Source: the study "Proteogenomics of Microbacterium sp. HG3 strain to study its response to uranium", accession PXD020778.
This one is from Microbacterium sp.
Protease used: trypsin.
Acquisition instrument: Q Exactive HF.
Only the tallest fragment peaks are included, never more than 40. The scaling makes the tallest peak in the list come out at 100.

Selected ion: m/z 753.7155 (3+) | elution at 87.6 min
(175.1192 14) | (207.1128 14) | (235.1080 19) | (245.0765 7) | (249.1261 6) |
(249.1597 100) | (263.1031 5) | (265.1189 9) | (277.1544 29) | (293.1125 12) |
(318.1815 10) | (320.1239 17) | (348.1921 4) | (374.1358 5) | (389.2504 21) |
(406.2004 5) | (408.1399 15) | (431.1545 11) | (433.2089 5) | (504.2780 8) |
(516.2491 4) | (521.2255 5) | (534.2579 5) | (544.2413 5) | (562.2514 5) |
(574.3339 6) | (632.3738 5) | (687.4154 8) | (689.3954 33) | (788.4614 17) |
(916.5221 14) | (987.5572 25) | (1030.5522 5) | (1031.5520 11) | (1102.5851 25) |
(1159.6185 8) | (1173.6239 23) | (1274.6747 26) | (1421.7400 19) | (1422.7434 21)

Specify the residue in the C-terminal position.
R, that is, arginine.

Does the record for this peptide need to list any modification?
No, none to report.

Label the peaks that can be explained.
{"y1": 175.1192, "internal ED": 245.0765, "internal FT": 249.1261, "a2": 249.1597, "internal DF": 263.1031, "internal YE-CO": 265.1189, "b2": 277.1544, "internal YE": 293.1125, "internal FGL": 318.1815, "internal DFG": 320.1239, "y3": 389.2504, "b3": 406.2004, "internal YED": 408.1399, "internal DFGL": 433.2089, "y4": 504.2780, "b4": 521.2255, "y5": 632.3738, "y6": 689.3954, "y7": 788.4614, "y8": 916.5221, "y9": 987.5572, "y10": 1102.5851, "y11": 1173.6239, "y12": 1274.6747, "y13": 1421.7400, "y13 isotope": 1422.7434}

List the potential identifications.
- IYEDFGLFTADAQVGKDLTR	99%
Apparently also in the isolation window: SFLQDDILTAVQR, 2+, precursor 753.40. Ions: b2 235.1080, b3 348.1921, y5 574.3339, y6 687.4154, y9 1030.5522